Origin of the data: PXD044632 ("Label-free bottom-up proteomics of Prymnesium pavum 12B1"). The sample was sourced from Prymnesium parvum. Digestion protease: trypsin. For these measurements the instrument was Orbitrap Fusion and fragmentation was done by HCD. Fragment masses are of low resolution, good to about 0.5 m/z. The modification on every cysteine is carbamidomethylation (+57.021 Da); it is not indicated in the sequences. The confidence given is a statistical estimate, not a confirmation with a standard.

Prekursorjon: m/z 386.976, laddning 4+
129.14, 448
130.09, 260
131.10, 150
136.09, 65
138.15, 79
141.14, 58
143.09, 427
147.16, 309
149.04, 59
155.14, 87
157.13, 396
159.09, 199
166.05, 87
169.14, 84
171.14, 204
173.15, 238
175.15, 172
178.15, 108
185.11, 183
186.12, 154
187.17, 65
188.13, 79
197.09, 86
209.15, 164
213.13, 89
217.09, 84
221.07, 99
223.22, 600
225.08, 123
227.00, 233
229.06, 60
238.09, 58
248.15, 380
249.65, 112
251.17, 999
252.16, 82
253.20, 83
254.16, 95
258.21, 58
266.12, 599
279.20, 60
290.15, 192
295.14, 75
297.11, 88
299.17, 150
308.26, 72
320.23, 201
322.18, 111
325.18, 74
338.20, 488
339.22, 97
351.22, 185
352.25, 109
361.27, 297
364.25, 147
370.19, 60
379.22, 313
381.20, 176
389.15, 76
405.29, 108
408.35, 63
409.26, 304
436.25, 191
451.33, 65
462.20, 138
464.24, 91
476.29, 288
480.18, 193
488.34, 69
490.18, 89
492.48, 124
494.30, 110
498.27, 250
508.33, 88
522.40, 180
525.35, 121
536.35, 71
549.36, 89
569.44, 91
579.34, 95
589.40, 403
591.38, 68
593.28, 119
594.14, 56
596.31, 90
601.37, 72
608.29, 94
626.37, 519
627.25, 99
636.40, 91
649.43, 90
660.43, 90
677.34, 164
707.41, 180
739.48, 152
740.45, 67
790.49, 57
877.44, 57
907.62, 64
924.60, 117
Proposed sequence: VASLHLGQLGAHLTK
Match confidence: 0.99
Modified residues: none
Calculated monoisotopic mass: 1543.8835 Da
Share of listed intensity explained: 23%
Bonds covered: 11 of 14
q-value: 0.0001
Source protein: Adenosylhomocysteinase (AB1Y20_002064, A0AB34J6W0)
Position in protein: 844-858
Taxon: Prymnesium parvum
Neutral mass: 1543.875 Da
Ions assigned:
y1-H2O	129.14
a2	143.09
y1	147.16
b2	171.14
y2	248.15
b3	258.21
y3	361.27
y7 2+	370.19
b9-H2O 2+	451.33
y4	498.27
b5	508.33
y5	569.44
y6	626.37
y6 iso1	627.25
b13 2+	649.43
b7-H2O	660.43
y7	739.48
y7 iso1	740.45
y9	924.60